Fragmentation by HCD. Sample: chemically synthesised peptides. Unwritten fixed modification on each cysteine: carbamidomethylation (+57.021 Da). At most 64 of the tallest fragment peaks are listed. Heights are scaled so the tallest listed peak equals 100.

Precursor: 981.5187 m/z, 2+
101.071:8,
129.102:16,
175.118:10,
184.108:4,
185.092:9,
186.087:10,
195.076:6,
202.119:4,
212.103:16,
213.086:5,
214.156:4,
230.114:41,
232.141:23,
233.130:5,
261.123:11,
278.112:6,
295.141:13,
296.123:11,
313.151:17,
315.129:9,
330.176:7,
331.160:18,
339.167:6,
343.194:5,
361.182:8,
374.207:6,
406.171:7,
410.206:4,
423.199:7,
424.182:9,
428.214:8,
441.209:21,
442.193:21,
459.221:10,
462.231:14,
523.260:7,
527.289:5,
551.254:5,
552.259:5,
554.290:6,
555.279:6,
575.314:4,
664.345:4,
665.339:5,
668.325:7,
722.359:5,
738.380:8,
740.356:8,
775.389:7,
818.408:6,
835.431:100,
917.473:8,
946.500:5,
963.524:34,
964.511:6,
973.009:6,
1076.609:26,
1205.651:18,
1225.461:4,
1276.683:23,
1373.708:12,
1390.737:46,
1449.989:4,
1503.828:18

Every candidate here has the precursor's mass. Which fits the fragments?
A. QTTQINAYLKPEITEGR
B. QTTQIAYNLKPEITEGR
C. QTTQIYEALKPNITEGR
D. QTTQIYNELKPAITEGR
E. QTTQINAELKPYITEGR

E - QTTQINAELKPYITEGR. How many b and y ions match? 13 for A, 11 for B, 11 for C, 11 for D and 16 for E.

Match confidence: very high
Identified fragments: 175.118 = y(1), 232.141 = y(2), 361.182 = y(3), 462.231 = y(4), 575.314 = y(5), 738.380 = y(6), 835.431 = y(7), 963.524 = y(8), 1076.609 = y(9), 1205.651 = y(10), 1276.683 = y(11), 1390.737 = y(12), 1503.828 = y(13), 230.114 = b(2), 331.160 = b(3), 459.221 = b(4), 818.408 = y(7)-NH3, 946.500 = y(8)-NH3, 1373.708 = y(12)-NH3, 212.103 = b(2)-H2O, 213.086 = b(2)-NH3, 313.151 = b(3)-H2O, 441.209 = b(4)-H2O, 442.193 = b(4)-NH3, 554.290 = b(5)-H2O, 555.279 = b(5)-NH3, 740.356 = b(7)-NH3, 101.071 = a(1), 202.119 = a(2), 973.009 = precursor-NH3++, 186.087 = internal NA, 233.130 = internal PY-CO, 261.123 = internal PY, 315.129 = internal NAE, 343.194 = internal TQI, 374.207 = internal PYI, 428.214 = internal INAE